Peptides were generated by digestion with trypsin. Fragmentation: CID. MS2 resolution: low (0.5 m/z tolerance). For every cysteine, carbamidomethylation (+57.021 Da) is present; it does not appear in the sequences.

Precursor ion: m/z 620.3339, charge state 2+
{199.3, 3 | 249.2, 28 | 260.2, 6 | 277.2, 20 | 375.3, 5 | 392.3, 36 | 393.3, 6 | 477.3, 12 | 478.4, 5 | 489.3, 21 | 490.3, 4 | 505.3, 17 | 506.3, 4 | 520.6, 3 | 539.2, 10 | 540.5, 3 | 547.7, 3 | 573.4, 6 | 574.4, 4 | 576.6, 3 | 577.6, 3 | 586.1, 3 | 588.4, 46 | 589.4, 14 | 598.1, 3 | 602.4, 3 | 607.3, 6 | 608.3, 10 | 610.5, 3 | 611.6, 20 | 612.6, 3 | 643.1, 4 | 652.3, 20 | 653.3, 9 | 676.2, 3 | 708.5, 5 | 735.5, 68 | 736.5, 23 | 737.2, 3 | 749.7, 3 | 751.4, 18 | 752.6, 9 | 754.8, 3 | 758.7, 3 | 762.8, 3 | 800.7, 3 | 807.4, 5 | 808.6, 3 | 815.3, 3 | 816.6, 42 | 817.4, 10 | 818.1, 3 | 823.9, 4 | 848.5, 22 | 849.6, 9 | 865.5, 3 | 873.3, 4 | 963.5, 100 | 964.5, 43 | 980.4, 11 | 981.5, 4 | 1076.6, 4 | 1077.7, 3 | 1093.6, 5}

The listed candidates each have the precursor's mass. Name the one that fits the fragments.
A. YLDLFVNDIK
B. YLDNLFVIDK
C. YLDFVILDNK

A

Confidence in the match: 0.99
Peak labels:
  260.2 y(2)
  375.3 y(3)
  489.3 y(4)
  588.4 y(5)
  735.5 y(6)
  848.5 y(7)
  963.5 y(8)
  277.2 b(2)
  392.3 b(3)
  505.3 b(4)
  652.3 b(5)
  751.4 b(6)
  865.5 b(7)
  980.4 b(8)
  1093.6 b(9)
  249.2 a(2)
  477.3 a(4)
  611.6 parent-H2O++
  393.3 b(3) 13C
  490.3 y(4) 13C
  506.3 b(4) 13C
  589.4 y(5) 13C
  653.3 b(5) 13C
  736.5 y(6) 13C
  752.6 b(6) 13C
  849.6 y(7) 13C
  964.5 y(8) 13C
  981.5 b(8) 13C